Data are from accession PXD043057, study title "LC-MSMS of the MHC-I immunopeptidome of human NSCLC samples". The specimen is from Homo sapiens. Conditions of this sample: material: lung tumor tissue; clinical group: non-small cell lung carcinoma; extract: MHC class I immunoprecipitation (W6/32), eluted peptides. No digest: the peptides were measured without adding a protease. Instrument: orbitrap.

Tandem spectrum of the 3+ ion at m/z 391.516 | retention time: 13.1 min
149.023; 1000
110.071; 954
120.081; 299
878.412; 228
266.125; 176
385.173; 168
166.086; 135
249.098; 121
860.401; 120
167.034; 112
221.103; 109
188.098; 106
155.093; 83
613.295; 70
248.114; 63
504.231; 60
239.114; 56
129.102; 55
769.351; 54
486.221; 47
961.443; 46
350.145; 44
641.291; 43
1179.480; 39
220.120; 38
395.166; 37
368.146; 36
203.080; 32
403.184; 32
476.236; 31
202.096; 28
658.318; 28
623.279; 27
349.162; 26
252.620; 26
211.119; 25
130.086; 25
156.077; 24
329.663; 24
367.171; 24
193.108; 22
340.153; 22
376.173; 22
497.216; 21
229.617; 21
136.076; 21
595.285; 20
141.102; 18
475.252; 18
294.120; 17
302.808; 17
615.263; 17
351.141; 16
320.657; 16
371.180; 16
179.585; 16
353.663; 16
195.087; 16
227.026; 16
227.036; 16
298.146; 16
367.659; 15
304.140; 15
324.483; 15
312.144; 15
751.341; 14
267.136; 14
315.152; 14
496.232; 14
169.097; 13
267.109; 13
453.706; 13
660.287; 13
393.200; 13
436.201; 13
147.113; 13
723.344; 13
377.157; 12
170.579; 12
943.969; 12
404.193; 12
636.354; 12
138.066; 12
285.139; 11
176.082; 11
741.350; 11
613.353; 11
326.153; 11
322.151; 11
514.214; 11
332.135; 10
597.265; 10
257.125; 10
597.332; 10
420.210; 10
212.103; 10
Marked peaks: y1 +F at 166.09, y2 +T at 267.14, y3 +H at 404.19, b2 +HQ at 266.13, b3 +H at 403.18, b3(2+) at 202.10, b4 +T at 504.23, b4(2+) at 252.62, b5 +H at 641.29, b6 +Q at 769.35, b7(2+) +H at 453.71, y5-H2O(2+) at 326.15, b2-H2O at 248.11, b2-NH3 at 249.10, b4-H2O at 486.22, b5-H2O at 623.28, b5-H2O(2+) at 312.14, b6-H2O at 751.34, b6-H2O(2+) at 376.17, a4 at 476.24, a5 at 613.30, a6 at 741.35, int(HT-CO) at 211.12, int(HT-H2O) at 221.10, int(HT) at 239.11, int(QHT-H2O) at 349.16, int(QHT) at 367.17, H immonium at 110.07, F immonium at 120.08
Proposed peptide: HQHTHQHTF
Reliability: firm, 99%
Mods: none
Monoisotopic mass: 1171.5271 Da
Protein's organism: Homo sapiens
Residues whose order the peaks leave open: H1-Q2